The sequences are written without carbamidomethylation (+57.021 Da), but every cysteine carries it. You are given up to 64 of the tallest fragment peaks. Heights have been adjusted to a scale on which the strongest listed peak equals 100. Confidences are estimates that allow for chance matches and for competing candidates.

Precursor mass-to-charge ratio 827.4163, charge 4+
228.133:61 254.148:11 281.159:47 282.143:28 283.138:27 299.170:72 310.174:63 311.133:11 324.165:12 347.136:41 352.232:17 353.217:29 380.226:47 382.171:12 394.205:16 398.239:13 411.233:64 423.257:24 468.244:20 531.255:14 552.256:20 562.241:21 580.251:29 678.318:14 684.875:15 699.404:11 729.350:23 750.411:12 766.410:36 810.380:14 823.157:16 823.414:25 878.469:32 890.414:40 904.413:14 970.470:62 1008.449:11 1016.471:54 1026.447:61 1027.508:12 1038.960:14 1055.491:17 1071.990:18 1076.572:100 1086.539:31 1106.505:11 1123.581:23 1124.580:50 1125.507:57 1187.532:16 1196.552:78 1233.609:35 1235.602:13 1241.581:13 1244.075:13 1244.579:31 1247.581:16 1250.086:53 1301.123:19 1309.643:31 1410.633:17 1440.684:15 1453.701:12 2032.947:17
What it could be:
#1 QVAVPQGKPIEQPQFSDSHFGNSEYLIYK (90%)
Modifications: none | Elemental formula: C151H224N38O46 | Calculated monoisotopic mass: 3305.6357 Da | Explained intensity: 44% | Protein: Poly [ADP-ribose] polymerase (PARP3, A0A671UE98) | Location: 502-530 | Protein's organism: Sparus aurata | Neutral mass: 3305.636 Da
Annotation:
228.133 b(2)
281.159 b(3)-H2O
282.143 b(3)-NH3
283.138 internal PQG
299.170 b(3)
310.174 y(2)
380.226 b(4)-H2O
398.239 b(4)
411.233 internal PQGK
423.257 y(3)
468.244 internal PIEQ
699.404 y(5)
729.350 y(12)^2+
823.157 precursor-NH3^4+
823.414 precursor-NH3^4+ iso1
970.470 y(25)^3+
1016.471 y(17)^2+
1071.990 y(18)-NH3^2+
1086.539 y(9)
1233.609 y(10)
1241.581 y(21)-NH3^2+
1250.086 y(21)^2+
1440.684 y(12)-NH3
Looks chimeric with: TNMLAVDTMEQFQK (2+, m/z 828.39): b(3) 347.136, b(5) 531.255, y(6) 810.380, y(8) 1026.447, y(10) 1196.552, y(11) 1309.643

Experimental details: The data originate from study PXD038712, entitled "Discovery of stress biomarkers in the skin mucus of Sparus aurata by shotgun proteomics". Material from Sparus aurata was analysed. Proteins were proteolysed with trypsin. The measurements were made on Q Exactive.